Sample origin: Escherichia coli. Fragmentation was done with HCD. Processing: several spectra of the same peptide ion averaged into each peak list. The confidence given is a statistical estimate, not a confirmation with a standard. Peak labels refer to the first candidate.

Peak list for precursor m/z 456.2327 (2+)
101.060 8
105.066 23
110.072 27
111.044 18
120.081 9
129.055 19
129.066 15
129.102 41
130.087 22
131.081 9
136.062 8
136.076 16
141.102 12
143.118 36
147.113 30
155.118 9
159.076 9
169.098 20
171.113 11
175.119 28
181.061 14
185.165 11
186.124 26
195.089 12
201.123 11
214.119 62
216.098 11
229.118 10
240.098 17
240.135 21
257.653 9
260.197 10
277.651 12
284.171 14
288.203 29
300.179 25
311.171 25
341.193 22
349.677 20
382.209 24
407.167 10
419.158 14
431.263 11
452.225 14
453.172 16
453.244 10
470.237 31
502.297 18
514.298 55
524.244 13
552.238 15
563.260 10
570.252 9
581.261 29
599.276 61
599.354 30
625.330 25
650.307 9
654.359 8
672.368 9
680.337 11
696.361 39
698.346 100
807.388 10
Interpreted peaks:
  514.30 y4
  288.20 y2
  175.12 y1
  240.10 b2
  257.65 y4²⁺
  672.37 y6
  654.36 y6-H2O
Match: E[Glu->pyro-Glu]QGTPEIR
Match probability: 90%
PTMs: cyclisation to pyroglutamate on E1; Molecular formula: C38H62N12O14; Calculated monoisotopic mass: 910.4508 Da; Explained intensity: 12%; Bond coverage: 4 of 7; Organism: Escherichia coli; Order not fixed by the main ion series: E1-Q2, G3-T4, P5-E6